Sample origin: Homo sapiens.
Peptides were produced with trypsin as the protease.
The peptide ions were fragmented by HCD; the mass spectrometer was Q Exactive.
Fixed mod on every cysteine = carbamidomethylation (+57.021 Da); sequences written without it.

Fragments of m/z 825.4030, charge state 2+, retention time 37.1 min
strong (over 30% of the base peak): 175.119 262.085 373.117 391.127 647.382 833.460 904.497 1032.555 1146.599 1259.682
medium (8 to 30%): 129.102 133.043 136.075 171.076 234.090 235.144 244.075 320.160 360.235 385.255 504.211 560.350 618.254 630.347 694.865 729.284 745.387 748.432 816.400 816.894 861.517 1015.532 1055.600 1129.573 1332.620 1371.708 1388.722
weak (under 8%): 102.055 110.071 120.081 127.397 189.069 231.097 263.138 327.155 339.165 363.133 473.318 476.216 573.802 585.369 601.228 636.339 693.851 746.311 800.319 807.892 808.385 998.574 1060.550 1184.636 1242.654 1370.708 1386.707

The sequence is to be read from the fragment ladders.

The neutral mass calculated from the precursor m/z 825.4030 and charge 2+ is 1648.791 Da.

y series, C-terminal residue first, counted from water plus a proton (19.018):
y1 175.119: +156.101 = R
y3 360.235: +185.116 = tentatively G + K, order unknown
y4 473.318: +113.083 = L/I
y5 560.350: +87.032 = S
y6 647.382: +87.032 = S
y7 833.460: +186.078 = W
y8 904.497: +71.037 = A
y9 1032.555: +128.058 = Q
y10 1146.599: +114.044 = N
y11 1259.682: +113.083 = L/I
y12 1388.722: +129.040 = E
Last y ion to MH+: 261.08 = tentatively C(+57.02) + T, or M(+15.99) + N, order unknown

Reading the b ions from the N-terminus, with a proton (1.007) as the start:
b2 262.085: +261.078 = tentatively C(+57.02) + T, or M(+15.99) + N, order unknown
b3 391.127: +129.042 = E
b4 504.211: +113.084 = L/I
b5 618.254: +114.043 = N
b6 746.311: +128.057 = Q

Result: {261.078}ELNQAWSSL{185.116}R, incomplete where a mass is shown. L is written for L/I.

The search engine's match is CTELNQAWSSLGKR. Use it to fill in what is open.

C(cam)T weighs 261.078, for the gap of 261.078.
GK weighs 185.116, for the gap of 185.116.
Calculated mass 1648.799 Da; observed 1648.791 Da.

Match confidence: 99%
Interpreted peaks: 1146.599 y10, 904.497 y8, 833.460 y7, 391.127 b3, 1032.555 y9, 647.382 y6, 1259.682 y11, 373.117 b3-H2O, 262.085 b2, 175.119 y1, 1388.722 y12, 816.894 p-NH3^2+, 1129.573 y10-NH3, 234.090 a2, 244.075 b2-H2O, 360.235 y3, 504.211 b4, 560.350 y5, 816.400 p-H2O^2+, 133.043 a1, 1015.532 y9-NH3, 618.254 b5, 694.865 y12^2+, 745.387 y13^2+, 630.347 y11^2+, 1371.708 y12-NH3, 729.284 b6-NH3, 473.318 y4, 1242.654 y11-NH3, 800.319 b7-NH3, 476.216 a4, 573.802 y10^2+, 746.311 b6, 1370.708 y12-H2O, 601.228 b5-NH3, 102.055 imm(E), 231.097 internal TE, 363.133 a3